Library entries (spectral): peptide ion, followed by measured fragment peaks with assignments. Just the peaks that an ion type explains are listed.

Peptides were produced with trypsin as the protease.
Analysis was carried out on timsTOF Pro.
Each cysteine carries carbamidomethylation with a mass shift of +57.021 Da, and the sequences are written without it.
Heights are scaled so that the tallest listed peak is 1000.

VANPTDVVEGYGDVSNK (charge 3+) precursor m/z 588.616
348.189;141 = y3|384.189;136 = int(ANPT)|413.202;450 = int(PTDV)|447.253;291 = y4|512.267;440 = int(PTDVV)|534.254;153 = y10++|562.282;327 = y5|580.271;143 = b6-H2O|
598.279;544 = b6|602.273;129 = y6-NH3|619.301;847 = y6|680.323;211 = b7-NH3|697.352;975 = b7|778.398;216 = b8-H2O|782.360;687 = y7|796.409;446 = b8|
839.386;1000 = y8|950.420;409 = y9-H2O|968.429;831 = y9|982.488;131 = b10|1050.477;119 = y10-NH3|1281.583;201 = y12
Probability: 99%

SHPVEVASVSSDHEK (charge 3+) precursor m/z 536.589
275.636;167 = b5++|308.141;155 = y5++|421.225;194 = b4|510.236;165 = y4-H2O|550.262;505 = b5|598.248;186 = y5-NH3|615.270;191 = y5|649.331;652 = b6|
692.339;149 = y13++|702.302;1000 = y6|720.365;431 = b7|789.379;440 = b8-H2O|801.360;661 = y7|807.402;302 = b8|888.390;684 = y8|959.442;464 = y9|
1058.505;217 = y10|1187.538;243 = y11
Probability: 99%

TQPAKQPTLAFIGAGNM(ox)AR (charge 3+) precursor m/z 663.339
230.113;143 = b2|393.192;90 = y3|425.247;86 = int(QPAK)|518.786;320 = b10++|564.253;240 = y5|628.312;180 = y7-CH4SO|635.286;110 = y6|675.289;90 = y7-NH3|
692.308;806 = y7|805.396;500 = y8|1023.492;247 = y10|1036.564;212 = b10|1183.625;445 = b11|1334.680;115 = y13|1444.710;150 = y14-H2O|1740.898;236 = y17-H2O|
1758.912;843 = y17|1759.915;1000 = y17 isotope
Probability: 90%